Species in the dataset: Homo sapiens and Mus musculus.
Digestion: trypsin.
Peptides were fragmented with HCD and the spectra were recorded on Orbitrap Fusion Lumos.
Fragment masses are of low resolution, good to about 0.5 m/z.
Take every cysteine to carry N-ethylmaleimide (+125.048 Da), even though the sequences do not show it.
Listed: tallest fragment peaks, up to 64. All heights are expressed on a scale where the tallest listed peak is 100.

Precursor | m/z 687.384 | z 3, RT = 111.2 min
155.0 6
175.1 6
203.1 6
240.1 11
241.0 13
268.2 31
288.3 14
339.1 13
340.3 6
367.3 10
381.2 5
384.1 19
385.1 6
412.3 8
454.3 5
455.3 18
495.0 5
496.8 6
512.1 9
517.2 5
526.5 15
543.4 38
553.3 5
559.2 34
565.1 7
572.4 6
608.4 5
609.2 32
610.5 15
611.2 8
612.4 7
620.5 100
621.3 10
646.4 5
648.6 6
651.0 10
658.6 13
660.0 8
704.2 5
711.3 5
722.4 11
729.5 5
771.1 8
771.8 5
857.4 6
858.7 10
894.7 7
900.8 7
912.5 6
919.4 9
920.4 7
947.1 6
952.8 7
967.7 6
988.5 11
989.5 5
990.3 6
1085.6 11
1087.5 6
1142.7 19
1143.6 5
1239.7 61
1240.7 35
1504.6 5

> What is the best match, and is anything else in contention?
[+42.0106]-LLDAPGIVPGPNSEVGTILR
Estimated probability: 85%

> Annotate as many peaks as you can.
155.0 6 ?
175.1 6 y1+
203.1 6 ?
240.1 11 ?
241.0 13 a2+
268.2 31 ?
288.3 14 y2+
339.1 13 ?
340.3 6 ?
367.3 10 ?
381.2 5 ?
384.1 19 b3+
385.1 6 b3+ isotope
412.3 8 ?
454.3 5 ?
455.3 18 b4+
495.0 5 y9++
496.8 6 ?
512.1 9 ?
517.2 5 ?
526.5 15 ?
543.4 38 y10++
553.3 5 ?
559.2 34 y5+
565.1 7 ?
572.4 6 ?
608.4 5 ?
609.2 32 b6+
610.5 15 ?
611.2 8 ?
612.4 7 ?
620.5 100 y12++
621.3 10 ?
646.4 5 ?
648.6 6 ?
651.0 10 ?
658.6 13 y6+
660.0 8 ?
704.2 5 ?
711.3 5 ?
722.4 11 b7+
729.5 5 ?
771.1 8 b16-H2O++
771.8 5 ?
857.4 6 y8-NH3+
858.7 10 ?
894.7 7 ?
900.8 7 ?
912.5 6 ?
919.4 9 ?
920.4 7 ?
947.1 6 ?
952.8 7 ?
967.7 6 ?
988.5 11 y9+
989.5 5 y9+ isotope
990.3 6 ?
1085.6 11 y10+
1087.5 6 ?
1142.7 19 y11+
1143.6 5 y11+ isotope
1239.7 61 y12+
1240.7 35 y12+ isotope
1504.6 5 ?

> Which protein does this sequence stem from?
Guanine nucleotide-binding protein-like 3-like protein (GNL3L, Q9NVN8, Homo sapiens), residues 301 to 320; it is shared, with other genes numbering 1.

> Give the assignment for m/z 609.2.
Identity of m/z 609.2: b6+ - the first 6 residues (LLDAPG), charge 1+.

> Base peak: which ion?
m/z 620.5 is identified as y12++, representing the last 12 residues (PGPNSEVGTILR), charge 2+.

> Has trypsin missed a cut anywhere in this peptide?
None present.